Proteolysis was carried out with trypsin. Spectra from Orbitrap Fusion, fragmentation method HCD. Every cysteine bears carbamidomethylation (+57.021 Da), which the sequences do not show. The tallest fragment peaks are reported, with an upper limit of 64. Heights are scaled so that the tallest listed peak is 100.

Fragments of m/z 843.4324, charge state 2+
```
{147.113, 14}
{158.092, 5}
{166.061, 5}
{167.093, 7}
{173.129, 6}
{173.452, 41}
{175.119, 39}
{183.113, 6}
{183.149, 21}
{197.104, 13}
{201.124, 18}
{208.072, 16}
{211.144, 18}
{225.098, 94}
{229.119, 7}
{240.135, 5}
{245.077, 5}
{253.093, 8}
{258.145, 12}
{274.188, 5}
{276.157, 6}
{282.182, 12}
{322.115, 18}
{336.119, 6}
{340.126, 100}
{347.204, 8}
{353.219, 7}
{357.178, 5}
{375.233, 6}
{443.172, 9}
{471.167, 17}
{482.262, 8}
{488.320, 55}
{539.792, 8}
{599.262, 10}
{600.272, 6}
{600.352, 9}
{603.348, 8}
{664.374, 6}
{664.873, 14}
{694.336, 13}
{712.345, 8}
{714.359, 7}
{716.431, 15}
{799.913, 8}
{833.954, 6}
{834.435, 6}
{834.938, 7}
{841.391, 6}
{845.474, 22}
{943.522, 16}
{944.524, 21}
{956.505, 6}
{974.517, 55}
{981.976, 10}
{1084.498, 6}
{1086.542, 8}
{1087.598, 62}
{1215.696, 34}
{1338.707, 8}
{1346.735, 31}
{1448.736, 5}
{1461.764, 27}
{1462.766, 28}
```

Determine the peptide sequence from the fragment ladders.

Precursor at m/z 843.4324 and 2+, hence neutral mass 1684.850 Da.

We read the y series from the C-terminus, starting from water plus a proton (19.018):
y1 175.119: +156.101 = R
y2 274.188: +99.069 = V
y3 375.233: +101.045 = T
y4 488.320: +113.087 = L/I
y5 603.348: +115.028 = D
y6 716.431: +113.083 = L/I
y7 845.474: +129.043 = E
y8 974.517: +129.043 = E
y9 1087.598: +113.081 = L/I
y10 1215.696: +128.098 = K
y11 1346.735: +131.039 = M
y12 1461.764: +115.029 = D
From the end of the y ladder to the whole peptide (MH+): 224.09 = possibly H + S (order not shown)

b-ion ladder, read starting at the N-terminus, from a single proton (1.007):
b2 225.098: +224.091 = possibly H + S (order not shown)
b3 340.126: +115.028 = D
b4 471.167: +131.041 = M
b5 599.262: +128.095 = K
b6 712.345: +113.083 = L/I
b7 841.391: +129.046 = E

Putting the steps together: <gap 224.091>DMKLEELDLTVR. This is not a full sequence. Any L could be I.

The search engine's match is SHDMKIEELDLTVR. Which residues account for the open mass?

224.091 = SH (calculated 224.091)
Total: 1684.845 Da calculated, 1684.850 Da from the precursor.

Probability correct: 0.99
Peak annotations:
mz,ion
158.092,y1-NH3
173.129,int TV-CO
175.119,y1
183.113,int TV-H2O
197.104,a2
201.124,int TV
225.098,b2
229.119,int LD
253.093,int HD
274.188,y2
322.115,b3-H2O
340.126,b3
375.233,y3
443.172,a4
471.167,b4
488.320,y4
599.262,b5
603.348,y5
664.873,y11-H2O^2+
694.336,b6-H2O
712.345,b6
716.431,y6
799.913,y13^2+
841.391,b7
845.474,y7
956.505,y8-H2O
974.517,y8
1087.598,y9
1215.696,y10
1346.735,y11
1461.764,y12
1462.766,y12 isotope